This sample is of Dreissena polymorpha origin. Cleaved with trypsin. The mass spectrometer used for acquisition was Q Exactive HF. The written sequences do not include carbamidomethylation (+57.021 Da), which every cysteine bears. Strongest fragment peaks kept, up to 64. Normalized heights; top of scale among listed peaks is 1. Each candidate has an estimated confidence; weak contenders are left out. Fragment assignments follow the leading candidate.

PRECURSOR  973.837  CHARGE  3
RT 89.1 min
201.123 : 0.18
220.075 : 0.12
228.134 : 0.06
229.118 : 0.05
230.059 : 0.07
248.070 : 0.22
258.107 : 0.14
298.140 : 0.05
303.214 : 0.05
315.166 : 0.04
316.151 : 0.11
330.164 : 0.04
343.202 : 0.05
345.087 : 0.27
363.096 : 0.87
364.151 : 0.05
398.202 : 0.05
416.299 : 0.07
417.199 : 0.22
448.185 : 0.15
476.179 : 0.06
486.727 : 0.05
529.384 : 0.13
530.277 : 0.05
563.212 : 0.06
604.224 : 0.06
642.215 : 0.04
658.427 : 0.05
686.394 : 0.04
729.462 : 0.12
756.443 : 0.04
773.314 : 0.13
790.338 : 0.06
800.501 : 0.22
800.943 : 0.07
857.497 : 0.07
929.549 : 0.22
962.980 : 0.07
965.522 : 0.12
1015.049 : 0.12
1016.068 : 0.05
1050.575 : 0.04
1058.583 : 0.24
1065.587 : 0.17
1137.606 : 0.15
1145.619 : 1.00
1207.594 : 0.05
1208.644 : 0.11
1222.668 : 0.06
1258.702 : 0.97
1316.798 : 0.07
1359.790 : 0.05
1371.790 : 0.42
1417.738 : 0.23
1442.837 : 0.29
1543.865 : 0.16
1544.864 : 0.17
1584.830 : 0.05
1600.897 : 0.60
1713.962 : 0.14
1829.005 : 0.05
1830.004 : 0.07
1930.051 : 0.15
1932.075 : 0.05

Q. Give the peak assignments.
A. 1145.619 y10 | 1258.702 y11 | 363.096 b3 | 1600.897 y15 | 1371.790 y12 | 1442.837 y13 | 345.087 b3-H2O | 1058.583 y9 | 929.549 y8 | 417.199 int TVTD | 248.070 b2 | 800.501 y7 | 201.123 int LS | 1544.864 y14 isotope | 1065.587 y20++ | 1543.865 y14 | 1930.051 y18 | 448.185 a4 | 1713.962 y16 | 773.314 b7-NH3 | 529.384 y4 | 965.522 y18++ | 1015.049 y19++ | 729.462 y6 | 220.075 a2 | 316.151 int SDL | 416.299 y3 | 1830.004 y17 isotope | 857.497 y16++ | 230.059 b2-H2O | 800.943 y15++ | 228.134 int NL | 476.179 b4 | 563.212 b5 | 1222.668 y23++ | 790.338 b7 | 303.214 y2 | 1829.005 y17 | 229.118 int DL | 298.140 int SDL-H2O | 658.427 y5 | 686.394 y12++ | 330.164 int TDI | 315.166 int LSN

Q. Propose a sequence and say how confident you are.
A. CSDLSNLTVTDIGTAIISEEAAELLKR
Certainty: 0.99
Other possibilities: none
Likely also present: AADFTFDLNPEDFDIASFFGEKAPVR/3 at m/z 973.80, with 258.107 b3 | 1050.575 y9 | 1137.606 y10 | 1208.644 y11